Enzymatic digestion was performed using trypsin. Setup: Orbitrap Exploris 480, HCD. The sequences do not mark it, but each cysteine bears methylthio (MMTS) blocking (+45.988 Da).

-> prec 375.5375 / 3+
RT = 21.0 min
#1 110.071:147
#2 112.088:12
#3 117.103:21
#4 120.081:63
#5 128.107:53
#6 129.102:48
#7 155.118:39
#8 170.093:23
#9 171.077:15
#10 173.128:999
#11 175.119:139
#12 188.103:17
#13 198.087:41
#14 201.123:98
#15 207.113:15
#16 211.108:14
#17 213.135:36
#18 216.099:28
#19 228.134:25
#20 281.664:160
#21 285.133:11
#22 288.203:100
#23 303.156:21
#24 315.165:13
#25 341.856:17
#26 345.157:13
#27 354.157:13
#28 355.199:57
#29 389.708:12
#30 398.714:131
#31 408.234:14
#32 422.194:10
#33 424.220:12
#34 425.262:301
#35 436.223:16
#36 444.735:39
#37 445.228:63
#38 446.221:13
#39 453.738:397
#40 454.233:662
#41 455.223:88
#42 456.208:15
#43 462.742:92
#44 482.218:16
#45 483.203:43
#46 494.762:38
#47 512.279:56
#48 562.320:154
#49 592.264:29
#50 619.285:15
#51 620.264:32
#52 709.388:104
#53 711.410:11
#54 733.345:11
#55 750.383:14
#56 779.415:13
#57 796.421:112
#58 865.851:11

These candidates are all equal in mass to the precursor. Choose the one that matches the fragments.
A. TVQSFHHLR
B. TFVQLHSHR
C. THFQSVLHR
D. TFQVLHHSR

(A)
Ion types: b and y; matched: 13 for A, 2 for B, 4 for C and 2 for D.

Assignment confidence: very strong, 99%
Identified fragments:
m/z 110.071: Imm-H
m/z 112.088: Imm-R-NH3
m/z 120.081: Imm-F
m/z 173.128: a2
m/z 175.119: y1
m/z 188.103: int QS-CO
m/z 198.087: int QS-H2O
m/z 201.123: b2
m/z 213.135: y3^2+
m/z 216.099: int QS
m/z 228.134: int VQ
m/z 281.664: y4^2+
m/z 285.133: int FH
m/z 288.203: y2
m/z 315.165: int VQS
m/z 341.856: y8^3+
m/z 355.199: y5^2+
m/z 389.708: y6-H2O^2+
m/z 398.714: y6^2+
m/z 408.234: y3-NH3
m/z 422.194: int FHH
m/z 425.262: y3
m/z 453.738: y7-H2O^2+
m/z 454.233: y7-NH3^2+
m/z 462.742: y7^2+
m/z 512.279: y8^2+
m/z 562.320: y4
m/z 709.388: y5
m/z 796.421: y6